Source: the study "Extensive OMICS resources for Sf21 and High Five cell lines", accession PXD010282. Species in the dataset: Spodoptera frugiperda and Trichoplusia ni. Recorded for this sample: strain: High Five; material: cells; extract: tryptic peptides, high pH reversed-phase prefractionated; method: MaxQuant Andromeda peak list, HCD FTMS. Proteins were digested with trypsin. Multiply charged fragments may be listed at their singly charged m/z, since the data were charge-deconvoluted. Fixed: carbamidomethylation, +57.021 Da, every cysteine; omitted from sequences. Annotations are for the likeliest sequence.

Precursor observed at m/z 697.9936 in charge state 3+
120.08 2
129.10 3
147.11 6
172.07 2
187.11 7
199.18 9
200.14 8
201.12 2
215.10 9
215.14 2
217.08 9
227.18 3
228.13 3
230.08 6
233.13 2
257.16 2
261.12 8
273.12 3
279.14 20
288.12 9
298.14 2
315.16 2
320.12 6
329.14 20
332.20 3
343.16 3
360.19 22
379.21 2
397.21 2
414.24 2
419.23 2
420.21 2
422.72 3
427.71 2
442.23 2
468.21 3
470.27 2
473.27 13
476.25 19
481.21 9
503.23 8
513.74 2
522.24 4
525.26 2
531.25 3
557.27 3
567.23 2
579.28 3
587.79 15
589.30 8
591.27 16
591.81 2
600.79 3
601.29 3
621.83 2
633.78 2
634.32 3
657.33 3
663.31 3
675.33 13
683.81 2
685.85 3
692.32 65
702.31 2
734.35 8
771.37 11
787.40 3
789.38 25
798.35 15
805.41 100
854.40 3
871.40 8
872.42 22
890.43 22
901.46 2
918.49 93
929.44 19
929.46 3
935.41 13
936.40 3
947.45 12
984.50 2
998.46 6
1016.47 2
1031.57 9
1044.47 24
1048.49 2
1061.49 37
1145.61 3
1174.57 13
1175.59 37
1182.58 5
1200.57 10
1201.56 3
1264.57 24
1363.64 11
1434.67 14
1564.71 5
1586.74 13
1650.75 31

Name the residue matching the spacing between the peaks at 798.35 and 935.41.
The step is 137.06; histidine (H) has residue mass 137.06 and matches it.

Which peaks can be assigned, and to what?
y1-H2O (129.10), y1 (147.11), a2 (187.11), b2 (215.10), SEA internal (288.12), NLS internal (315.16), b3 (329.14), DNL internal (343.16), a4 (414.24), b4 (442.23), y8++ (468.21), y4 (481.21), y6-CH4SO (663.31), prec-NH3+++ (692.32), y7-CH4SO (734.35), y7 (798.35), y8 (935.41), y9-CH4SO (984.50), y9 (1048.49), y11-CH4SO (1200.57), y11 (1264.57), y12 (1363.64), y13 (1434.67), y15-CH4SO (1586.74), y15 (1650.75)

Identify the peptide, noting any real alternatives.
VDNLSEAVSEIHAM(ox)VSCSK - confident

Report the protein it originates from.
Acyl-coenzyme A oxidase (LOC118266912, A0A9R0D114, Spodoptera frugiperda), residues 391 to 409; the same sequence is also encoded elsewhere (other genes: 1).

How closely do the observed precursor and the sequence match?
The m/z calculates to 697.9944, so the error is -1.1 ppm.

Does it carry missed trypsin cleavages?
None were missed.

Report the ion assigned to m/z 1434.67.
The signal at m/z 1434.67 corresponds to y13, namely the last 13 residues (AVSEIHAMVSCSK), charge 1+.